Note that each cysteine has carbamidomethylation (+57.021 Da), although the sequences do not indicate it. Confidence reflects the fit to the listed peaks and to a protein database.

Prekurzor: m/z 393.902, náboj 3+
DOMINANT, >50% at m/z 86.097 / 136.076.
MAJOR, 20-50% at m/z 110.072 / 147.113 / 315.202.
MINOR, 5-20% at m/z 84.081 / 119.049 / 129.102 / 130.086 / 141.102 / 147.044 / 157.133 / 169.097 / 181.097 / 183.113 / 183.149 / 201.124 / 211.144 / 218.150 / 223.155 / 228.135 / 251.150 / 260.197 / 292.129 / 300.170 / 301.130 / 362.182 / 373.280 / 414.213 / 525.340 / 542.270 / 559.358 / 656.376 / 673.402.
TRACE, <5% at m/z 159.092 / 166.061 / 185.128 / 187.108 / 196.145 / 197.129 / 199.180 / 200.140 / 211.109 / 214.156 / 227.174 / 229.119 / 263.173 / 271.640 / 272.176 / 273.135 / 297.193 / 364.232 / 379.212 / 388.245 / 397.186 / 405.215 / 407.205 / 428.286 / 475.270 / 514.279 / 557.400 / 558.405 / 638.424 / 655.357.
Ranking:
  YQIHLPLPAK (0.99)
Mods: none; Elemental formula: C57H90N14O13; Calculated mass: 1178.6812 Da; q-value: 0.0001; From protein: 26S proteasome regulatory subunit 7 (rpt-1, Q18787); Taxon: Caenorhabditis elegans; Order not fixed by the main ion series: Y1-Q2
Annotated peaks: {"K-NH3 immonium": 84.08, "L/I immonium": 86.10, "H immonium": 110.07, "y1-H2O": 129.10, "y1-NH3": 130.09, "Y immonium": 136.08, "int. PA-CO": 141.10, "y1": 147.11, "int. PA": 169.10, "int. LP-CO": 183.15, "y2-H2O": 200.14, "y2-NH3": 201.12, "int. LP": 211.14, "y2": 218.15, "int. IH-CO": 223.16, "int. IH": 251.15, "y5++": 263.17, "b4++": 271.64, "b2": 292.13, "y3-H2O": 297.19, "y3": 315.20, "int. IHL": 364.23, "y7++": 388.25, "b3": 405.22, "y4": 428.29, "a4": 514.28, "y5": 525.34, "b4": 542.27, "y6": 638.42, "b5": 655.36}

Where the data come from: Species listed for the study: Caenorhabditis elegans and Homo sapiens. Peptides were generated by digestion with trypsin. Instrument: Q Exactive HF (fragmentation by HCD).